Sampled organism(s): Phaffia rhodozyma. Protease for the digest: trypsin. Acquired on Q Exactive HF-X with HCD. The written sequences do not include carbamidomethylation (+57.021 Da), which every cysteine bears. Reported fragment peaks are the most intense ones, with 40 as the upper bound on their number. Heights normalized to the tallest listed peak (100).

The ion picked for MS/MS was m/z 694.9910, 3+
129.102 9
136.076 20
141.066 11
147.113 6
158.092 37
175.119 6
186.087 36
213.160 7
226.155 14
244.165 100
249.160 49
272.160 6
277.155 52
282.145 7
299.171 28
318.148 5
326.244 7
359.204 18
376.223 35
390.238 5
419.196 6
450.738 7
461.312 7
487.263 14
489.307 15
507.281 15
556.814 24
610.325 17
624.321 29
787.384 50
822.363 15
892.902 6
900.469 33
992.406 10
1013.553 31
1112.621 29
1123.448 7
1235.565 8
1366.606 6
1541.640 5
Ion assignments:
* 129.102 = y1-H2O
* 147.113 = y1
* 158.092 = a2
* 186.087 = b2
* 226.155 = y2-H2O
* 244.165 = y2
* 272.160 = internal-LTG
* 282.145 = b3-NH3
* 299.171 = b3
* 318.148 = internal-GLM(ox)
* 419.196 = internal-TGLM(ox)
* 822.363 = y8
* 892.902 = y17++
* 1235.565 = y12
* 1366.606 = y13
Best hit: NALTGLM(ox)MGGGK(gg)GGSDFDPK
Assignment confidence: 80%
Could also be: NALTGLMM(ox)GGGK(gg)GGSDFDPK, probability 10%
Positional isomers that this scan does not fully resolve.
Protein match: Glutamate dehydrogenase (gdhA, C6EVR5)